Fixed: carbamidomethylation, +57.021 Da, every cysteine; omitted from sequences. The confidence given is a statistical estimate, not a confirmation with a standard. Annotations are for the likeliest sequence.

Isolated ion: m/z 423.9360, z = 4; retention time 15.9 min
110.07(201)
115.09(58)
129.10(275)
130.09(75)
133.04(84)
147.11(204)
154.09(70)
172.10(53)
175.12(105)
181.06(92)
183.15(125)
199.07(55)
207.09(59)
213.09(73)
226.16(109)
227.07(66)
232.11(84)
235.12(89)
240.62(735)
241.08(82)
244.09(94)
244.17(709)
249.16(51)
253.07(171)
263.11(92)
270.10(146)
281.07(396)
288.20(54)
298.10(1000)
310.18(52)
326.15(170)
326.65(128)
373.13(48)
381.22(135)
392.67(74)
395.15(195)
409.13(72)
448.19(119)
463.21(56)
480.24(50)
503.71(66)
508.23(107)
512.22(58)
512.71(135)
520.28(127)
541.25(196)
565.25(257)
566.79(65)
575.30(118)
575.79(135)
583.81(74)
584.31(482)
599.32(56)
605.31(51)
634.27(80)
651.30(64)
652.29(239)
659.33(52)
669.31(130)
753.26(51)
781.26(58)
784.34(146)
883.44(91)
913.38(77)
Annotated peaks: immonium H 110.07; y1-H2O 129.10; y1-NH3 130.09; a1 133.04; y1 147.11; y2-H2O 226.16; internal-HP 235.12; internal-DQ 244.09; y2 244.17; a2 270.10; b2 298.10; b6²⁺ 326.65; internal-QED 373.13; y3 381.22; y6²⁺ 392.67; b3 395.15; y7-H2O²⁺ 448.19; a4 480.24; b9-H2O²⁺ 503.71; b4 508.23; y8-H2O²⁺ 512.22; b9²⁺ 512.71; y4 541.25; b5 565.25; b6-H2O 634.27; b6 652.29; y5 669.31; y6 784.34; y7 913.38
Ranking:
#1 CHPLGSQEDQCHPK 99%
Chemical formula: C68H105N23O24S2; Explained intensity: 55%; Cleavages seen: 12 of 13; Protein match: Laminin subunit gamma-3 (LAMC3, Q9Y6N6); Protein's organism: Homo sapiens; Precursor neutral mass: 1691.715 Da; Order taken from the database: C1-H2

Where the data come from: The sample was sourced from Homo sapiens. The sample: clinical group: histologically normal; time: adult; material: spinal cord; extract: basic reversed-phase peptide fractionation; method: basic reversed-phase fractionation, LTQ Orbitrap Elite; fraction: 17. The digest was prepared with trypsin. The peptide ions were fragmented by HCD.